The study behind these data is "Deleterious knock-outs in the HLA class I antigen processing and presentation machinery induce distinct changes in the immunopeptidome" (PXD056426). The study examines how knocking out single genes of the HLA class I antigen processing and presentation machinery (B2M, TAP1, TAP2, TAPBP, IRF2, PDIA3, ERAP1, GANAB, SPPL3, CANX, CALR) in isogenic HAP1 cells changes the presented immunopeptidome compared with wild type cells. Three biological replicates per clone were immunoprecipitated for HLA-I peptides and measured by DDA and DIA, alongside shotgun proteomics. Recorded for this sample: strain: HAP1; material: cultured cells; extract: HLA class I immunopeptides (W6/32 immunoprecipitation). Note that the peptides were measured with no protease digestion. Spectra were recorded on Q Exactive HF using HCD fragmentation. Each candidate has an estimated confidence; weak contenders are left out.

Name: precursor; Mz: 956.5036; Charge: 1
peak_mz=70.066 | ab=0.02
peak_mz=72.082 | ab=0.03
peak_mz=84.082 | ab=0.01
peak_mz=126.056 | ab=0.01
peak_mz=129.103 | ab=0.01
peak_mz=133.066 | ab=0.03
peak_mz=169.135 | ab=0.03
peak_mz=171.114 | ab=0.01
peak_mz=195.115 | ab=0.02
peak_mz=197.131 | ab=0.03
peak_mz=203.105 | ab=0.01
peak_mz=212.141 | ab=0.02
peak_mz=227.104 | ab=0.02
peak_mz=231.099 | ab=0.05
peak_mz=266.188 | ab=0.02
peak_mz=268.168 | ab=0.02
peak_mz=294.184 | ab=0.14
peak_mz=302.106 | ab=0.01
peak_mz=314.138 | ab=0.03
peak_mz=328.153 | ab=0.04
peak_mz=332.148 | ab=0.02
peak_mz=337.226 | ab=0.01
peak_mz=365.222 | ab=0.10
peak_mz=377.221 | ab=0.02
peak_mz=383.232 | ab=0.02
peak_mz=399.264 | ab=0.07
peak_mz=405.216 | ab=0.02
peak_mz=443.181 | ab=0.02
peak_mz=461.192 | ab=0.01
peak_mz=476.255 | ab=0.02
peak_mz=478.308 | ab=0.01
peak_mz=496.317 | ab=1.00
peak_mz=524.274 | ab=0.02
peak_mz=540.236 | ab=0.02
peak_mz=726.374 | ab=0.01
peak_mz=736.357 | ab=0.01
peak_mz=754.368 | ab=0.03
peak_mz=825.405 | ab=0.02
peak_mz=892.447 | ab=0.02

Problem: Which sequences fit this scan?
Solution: TETEPPVAL, almost certain, 99%

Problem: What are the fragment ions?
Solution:
496.317  y5
294.184  PPV internal
365.222  PPVA internal
399.264  y4
231.099  b2
328.153  TEP internal
72.082  V immonium
197.131  PV internal
169.135  PV-CO internal
754.368  b7
540.236  b5-H2O
70.066  P immonium
825.405  b8
443.181  b4-H2O
332.148  b3
268.168  PVA internal
195.115  PP internal
227.104  EP internal
736.357  b7-H2O
461.192  b4
203.105  a2
171.114  VA internal
726.374  a7

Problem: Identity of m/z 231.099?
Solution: For m/z 231.099, the assignment is b2: the first 2 residues (TE), charge 1+.

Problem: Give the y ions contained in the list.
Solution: y4 and y5.

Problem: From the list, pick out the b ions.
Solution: b2, b3, b4, b7 and b8.

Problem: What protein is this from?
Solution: Steroid hormone receptor ERR1 (ESRRA, P11474), residues 29 to 37.